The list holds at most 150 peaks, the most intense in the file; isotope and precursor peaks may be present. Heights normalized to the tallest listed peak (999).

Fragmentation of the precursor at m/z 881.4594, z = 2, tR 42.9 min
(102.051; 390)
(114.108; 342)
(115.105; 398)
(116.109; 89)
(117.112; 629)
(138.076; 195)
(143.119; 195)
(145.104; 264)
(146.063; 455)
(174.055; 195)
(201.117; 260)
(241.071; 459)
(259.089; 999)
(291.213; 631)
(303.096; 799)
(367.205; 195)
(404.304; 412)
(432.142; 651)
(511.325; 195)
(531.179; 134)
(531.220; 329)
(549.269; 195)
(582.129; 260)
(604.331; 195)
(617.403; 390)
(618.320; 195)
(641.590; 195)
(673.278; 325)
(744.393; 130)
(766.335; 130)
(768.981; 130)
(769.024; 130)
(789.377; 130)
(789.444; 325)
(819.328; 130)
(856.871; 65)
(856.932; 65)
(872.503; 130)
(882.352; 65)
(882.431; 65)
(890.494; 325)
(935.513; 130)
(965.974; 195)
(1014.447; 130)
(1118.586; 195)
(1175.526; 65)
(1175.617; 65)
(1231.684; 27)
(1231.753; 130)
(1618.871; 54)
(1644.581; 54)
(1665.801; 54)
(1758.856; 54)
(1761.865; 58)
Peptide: [+42.0106]-MEEVIDLTGDGGVLK[+144.1021]
Probability correct: 99%
Modified residues: acetylation on the N-terminus and an iTRAQ 4-plex tag on K15
Formula: C73[13C]3H128N17[15N]O27S
Theoretical neutral mass: 1760.8988 Da
Precursor mass error: +3.1 ppm
Share of listed intensity explained: 56%
Bonds covered: 10 of 14
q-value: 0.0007
Neutral mass: 1760.904 Da
Marked peaks:
  291.213 y1
  404.304 y2
  617.403 y5
  789.444 y7
  890.494 y8
  1118.586 y10
  1231.684 y11
  174.055 b1
  303.096 b2
  432.142 b3
  531.220 b4
  872.503 y8-18
  146.063 a1
  259.089 int. EE
  114.108 reporter
  115.105 reporter
  116.109 reporter
  117.112 reporter

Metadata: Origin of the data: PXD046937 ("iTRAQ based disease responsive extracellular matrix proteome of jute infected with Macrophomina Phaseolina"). The analysed material came from Corchorus olitorius. Conditions of this sample: run type: fraction series; material: seedling extracellular matrix; extract: CaCl2-extracted cell wall proteins; itraq mix: uninfected control (114), Macrophomina phaseolina infected 24 h (115), 48 h (116), 96 h (117); fraction: SCX fraction 2. Proteins were cut into peptides with trypsin. Instrument used: TripleTOF 6600.